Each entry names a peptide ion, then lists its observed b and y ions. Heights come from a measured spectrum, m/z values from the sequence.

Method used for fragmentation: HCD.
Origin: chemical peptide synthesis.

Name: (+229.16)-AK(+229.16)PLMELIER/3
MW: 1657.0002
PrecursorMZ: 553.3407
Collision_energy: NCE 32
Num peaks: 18
175.119 85 y1
301.207 11 b1
304.162 4 y2
329.736 59 b2²⁺
417.246 3 y3
434.805 21 b4²⁺
500.325 18 b5²⁺
530.330 22 y4
564.846 99 b6²⁺
621.388 100 b7²⁺
658.465 6 b2
659.372 8 y5
677.930 50 b8²⁺
679.407 21 y9²⁺
742.452 65 b9²⁺
790.413 11 y6
903.497 4 y7
1000.550 39 y8

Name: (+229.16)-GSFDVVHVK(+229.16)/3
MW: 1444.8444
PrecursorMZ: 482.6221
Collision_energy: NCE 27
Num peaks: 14
306.705 100 y3²⁺
356.239 12 y4²⁺
374.224 2 b2
376.276 73 y1
405.774 18 y5²⁺
475.344 95 y2
486.261 44 b7²⁺
521.292 3 b3
535.795 8 b8²⁺
612.403 52 y3
636.319 63 b4
711.471 4 y4
735.387 51 b5
834.456 50 b6

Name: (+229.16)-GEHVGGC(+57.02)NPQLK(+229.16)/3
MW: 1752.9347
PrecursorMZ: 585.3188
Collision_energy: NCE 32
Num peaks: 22
277.150 24 b3²⁺
326.684 11 b4²⁺
355.195 17 b5²⁺
357.739 86 y4²⁺
376.276 60 y1
383.706 25 b6²⁺
416.234 14 b2
463.721 28 b7²⁺
489.360 76 y2
520.743 93 b8²⁺
523.287 27 y7²⁺
553.293 57 b3
569.269 13 b9²⁺
617.418 28 y3
633.298 17 b10²⁺
652.362 24 b4
709.383 9 b5
714.471 100 y4
766.405 15 b6
828.514 10 y5
926.435 10 b7
1040.478 41 b8

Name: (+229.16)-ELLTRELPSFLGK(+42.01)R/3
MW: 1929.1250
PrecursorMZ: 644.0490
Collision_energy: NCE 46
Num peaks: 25
175.119 82 y1
345.224 7 y2
359.213 63 b1
402.246 19 y3
421.768 19 b5²⁺
472.297 100 b2
486.290 16 b6²⁺
515.330 17 y4
542.832 7 b7²⁺
585.381 63 b3
591.358 3 b8²⁺
634.874 13 b9²⁺
662.398 14 y5
673.383 4 y11²⁺
686.429 18 b4
708.408 6 b10²⁺
749.430 21 y6
764.950 3 b11²⁺
786.467 7 y13²⁺
793.461 2 b12²⁺
846.483 48 y7
959.567 11 y8
1088.610 7 y9
1345.759 3 y11
1415.810 2 b10

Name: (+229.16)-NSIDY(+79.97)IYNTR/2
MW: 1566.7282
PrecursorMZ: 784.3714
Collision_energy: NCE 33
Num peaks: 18
175.119 69 y1
276.167 40 y2
344.213 47 b1
390.210 25 y3
431.245 35 b2
544.329 22 b3
553.273 15 y4
659.356 100 b4
666.357 10 y5
902.386 38 b5
909.387 67 y6
1015.470 40 b6
1024.414 17 y7
1137.498 12 y8
1178.533 19 b7
1224.530 23 y9
1292.576 21 b8
1393.624 15 b9

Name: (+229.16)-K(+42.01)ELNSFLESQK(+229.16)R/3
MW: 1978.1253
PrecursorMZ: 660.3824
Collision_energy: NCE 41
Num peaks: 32
175.119 80 y1
265.163 9 b2²⁺
266.692 6 y2²⁺
321.705 4 b3²⁺
330.721 3 y3²⁺
374.237 58 y4²⁺
378.726 8 b4²⁺
400.276 82 b1
422.242 30 b5²⁺
438.759 7 y5²⁺
495.301 8 y6²⁺
529.318 100 b2
532.377 6 y2
568.835 6 y7²⁺
612.351 9 y8²⁺
642.402 46 b3
669.372 6 y9²⁺
725.914 8 y10²⁺
747.467 20 y4
756.445 48 b4
790.436 10 y11²⁺
843.477 51 b5
876.510 20 y5
903.014 23 b11²⁺
989.594 12 y6
990.546 26 b6
1103.630 6 b7
1136.662 8 y7
1223.695 9 y8
1232.672 7 b8
1337.737 8 y9
1450.822 4 y10

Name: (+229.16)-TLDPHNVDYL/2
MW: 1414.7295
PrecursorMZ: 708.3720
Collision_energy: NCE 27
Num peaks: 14
295.165 2 y2
397.224 6 b5²⁺
444.302 1 b2
454.245 22 b6²⁺
503.780 16 b7²⁺
559.329 100 b3
561.293 39 b8²⁺
623.304 1 y5
642.825 18 b9²⁺
656.382 2 b4
760.362 1 y6
793.441 5 b5
857.415 26 y7
907.484 1 b6

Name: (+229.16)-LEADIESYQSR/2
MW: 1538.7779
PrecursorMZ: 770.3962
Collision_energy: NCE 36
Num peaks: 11
175.119 48 y1
262.151 13 y2
343.254 32 b1
390.210 7 y3
472.297 31 b2
543.334 11 b3
553.273 7 y4
640.305 32 y5
658.361 100 b4
769.348 6 y6
771.445 28 b5

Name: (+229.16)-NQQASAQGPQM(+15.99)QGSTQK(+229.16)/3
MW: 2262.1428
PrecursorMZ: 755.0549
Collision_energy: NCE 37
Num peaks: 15
376.276 46 y1
472.272 29 b2
504.334 43 y2
600.330 36 b3
605.382 44 y3
625.324 16 y9²⁺
671.367 42 b4
692.414 34 y4
749.435 100 y5
758.399 50 b5
829.437 62 b6
877.494 27 y6
957.495 78 b7
1014.517 60 b8
1024.529 17 y7

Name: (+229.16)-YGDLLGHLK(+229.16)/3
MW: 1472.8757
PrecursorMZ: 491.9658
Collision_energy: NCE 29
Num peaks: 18
313.713 58 y3²⁺
342.224 37 y4²⁺
376.276 63 y1
393.234 1 b1
398.766 9 y5²⁺
455.308 24 y6²⁺
489.360 100 y2
493.269 49 b7²⁺
541.332 2 y8²⁺
549.811 12 b8²⁺
565.282 48 b3
626.419 12 y3
678.366 48 b4
683.440 24 y4
791.450 26 b5
796.524 2 y5
848.472 73 b6
985.530 2 b7

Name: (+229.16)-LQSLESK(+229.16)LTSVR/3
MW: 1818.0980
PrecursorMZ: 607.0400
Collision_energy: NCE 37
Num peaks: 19
175.119 100 y1
274.187 29 y2
343.254 10 b1
361.219 6 y3
462.267 6 y4
471.313 13 b2
510.324 32 y7²⁺
558.345 16 b3
574.845 10 y8²⁺
575.351 13 y5
622.884 32 b7²⁺
631.388 6 y9²⁺
671.429 13 b4
674.904 19 y10²⁺
679.426 16 b8²⁺
729.950 19 b9²⁺
773.466 23 b10²⁺
800.472 16 b5
823.000 26 b11²⁺

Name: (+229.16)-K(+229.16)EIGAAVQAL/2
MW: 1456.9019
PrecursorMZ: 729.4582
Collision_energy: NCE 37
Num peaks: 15
132.102 9 y1
203.139 4 y2
331.198 2 y3
479.310 44 b5²⁺
514.829 100 b6²⁺
564.363 51 b7²⁺
587.428 4 b1
628.392 43 b8²⁺
663.911 7 b9²⁺
716.471 4 b2
829.555 3 b3
886.576 3 b4
957.613 7 b5
1028.651 12 b6
1127.719 7 b7

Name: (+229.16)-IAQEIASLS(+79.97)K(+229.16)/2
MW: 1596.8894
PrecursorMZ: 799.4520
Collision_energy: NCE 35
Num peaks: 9
343.254 100 b1
376.276 80 y1
414.291 49 b2
542.350 39 b3
671.393 78 b4
784.477 40 b5
855.514 33 b6
942.546 20 b7
1055.630 4 b8